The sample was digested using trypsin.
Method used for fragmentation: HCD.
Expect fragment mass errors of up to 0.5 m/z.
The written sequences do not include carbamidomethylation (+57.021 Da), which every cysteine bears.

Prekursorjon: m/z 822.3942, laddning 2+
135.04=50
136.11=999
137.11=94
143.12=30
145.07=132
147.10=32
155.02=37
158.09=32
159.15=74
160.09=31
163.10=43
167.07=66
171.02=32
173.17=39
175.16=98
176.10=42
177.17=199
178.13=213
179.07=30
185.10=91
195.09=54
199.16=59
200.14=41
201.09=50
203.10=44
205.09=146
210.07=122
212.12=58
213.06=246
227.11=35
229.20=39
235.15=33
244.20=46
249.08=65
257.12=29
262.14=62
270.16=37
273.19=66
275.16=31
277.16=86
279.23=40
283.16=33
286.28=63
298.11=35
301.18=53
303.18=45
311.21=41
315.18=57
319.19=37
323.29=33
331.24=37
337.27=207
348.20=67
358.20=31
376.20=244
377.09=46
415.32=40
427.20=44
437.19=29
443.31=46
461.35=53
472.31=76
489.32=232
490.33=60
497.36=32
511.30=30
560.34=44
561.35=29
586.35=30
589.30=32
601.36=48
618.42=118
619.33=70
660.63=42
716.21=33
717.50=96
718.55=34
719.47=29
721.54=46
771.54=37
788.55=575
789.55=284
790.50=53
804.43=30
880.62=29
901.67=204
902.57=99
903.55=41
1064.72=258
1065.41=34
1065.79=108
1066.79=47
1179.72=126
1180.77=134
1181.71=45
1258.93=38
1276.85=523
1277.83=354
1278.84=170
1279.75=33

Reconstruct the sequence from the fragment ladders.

With a charge of 2+, the precursor at m/z 822.3942 amounts to 1642.774 Da as a neutral molecule.

The y ions, taken from the C-terminus, build up from water plus a proton (19.018):
y1 175.16: +156.14 = R
y3 489.32: +314.16 = a gap that fits K/Q + W (order open)
y4 618.42: +129.10 = E
y5 717.50: +99.08 = V
y6 788.55: +71.05 = A
y7 901.67: +113.12 = L/I
y8 1064.72: +163.05 = Y
y9 1179.72: +115.00 = D
y10 1276.85: +97.13 = P
What is left from the last y ion to MH+: 366.93 = residues not identified by this step

From these steps alone: [366.93 Da]PDYLAVE[314.16 Da]R. I and L are not distinguished.

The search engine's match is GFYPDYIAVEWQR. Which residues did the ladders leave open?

366.93 Da is GFY, whose residues add up to 367.153.
314.16 Da is WQ, whose residues add up to 314.138.
Calculated mass 1642.778 Da; observed 1642.774 Da.

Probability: 0.99
Ion assignments: 175.16 [y1], 489.32 [y3], 618.42 [y4], 717.50 [y5], 788.55 [y6], 901.67 [y7], 1064.72 [y8], 1179.72 [y9], 1276.85 [y10], 205.09 [b2], 286.28 [y2-NH3], 472.31 [y3-NH3], 601.36 [y4-NH3], 771.54 [y6-NH3], 177.17 [a2], 136.11 [imm(Y)], 159.15 [imm(W)], 490.33 [y3 13C], 718.55 [y5 13C], 789.55 [y6 13C], 902.57 [y7 13C], 1277.83 [y10 13C]